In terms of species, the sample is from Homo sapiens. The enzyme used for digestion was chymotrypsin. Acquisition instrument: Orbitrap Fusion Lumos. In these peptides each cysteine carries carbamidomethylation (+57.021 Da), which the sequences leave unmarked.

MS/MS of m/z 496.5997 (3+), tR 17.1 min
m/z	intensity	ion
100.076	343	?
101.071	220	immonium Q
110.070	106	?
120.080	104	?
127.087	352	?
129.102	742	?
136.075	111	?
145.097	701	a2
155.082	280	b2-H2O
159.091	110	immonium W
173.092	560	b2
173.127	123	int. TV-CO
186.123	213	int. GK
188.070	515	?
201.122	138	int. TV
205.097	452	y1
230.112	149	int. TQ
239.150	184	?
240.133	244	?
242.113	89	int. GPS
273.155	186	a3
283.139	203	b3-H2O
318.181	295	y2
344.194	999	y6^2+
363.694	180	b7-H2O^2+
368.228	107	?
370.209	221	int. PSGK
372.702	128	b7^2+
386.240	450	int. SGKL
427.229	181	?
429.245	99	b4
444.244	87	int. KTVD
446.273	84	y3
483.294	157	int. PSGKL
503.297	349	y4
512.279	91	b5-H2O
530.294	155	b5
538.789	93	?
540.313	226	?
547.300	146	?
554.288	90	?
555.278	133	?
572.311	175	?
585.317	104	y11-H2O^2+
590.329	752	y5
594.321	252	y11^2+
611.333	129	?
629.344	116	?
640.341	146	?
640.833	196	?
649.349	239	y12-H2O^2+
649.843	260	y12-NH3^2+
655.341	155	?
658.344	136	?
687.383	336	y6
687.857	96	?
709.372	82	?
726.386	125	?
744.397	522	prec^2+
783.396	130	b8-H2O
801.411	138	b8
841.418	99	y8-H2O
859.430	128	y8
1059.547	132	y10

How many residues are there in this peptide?
A total of 14 residues.

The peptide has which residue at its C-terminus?
It is tryptophan (W).

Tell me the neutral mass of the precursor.
1486.777 Da [(m/z − 1.00728) × 3].

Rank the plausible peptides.
ATQKTVDGPSGKLW
Confidence in the match: 0.99

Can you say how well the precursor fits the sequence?
Referenced to the computed m/z of 496.5999, the error is -0.5 ppm.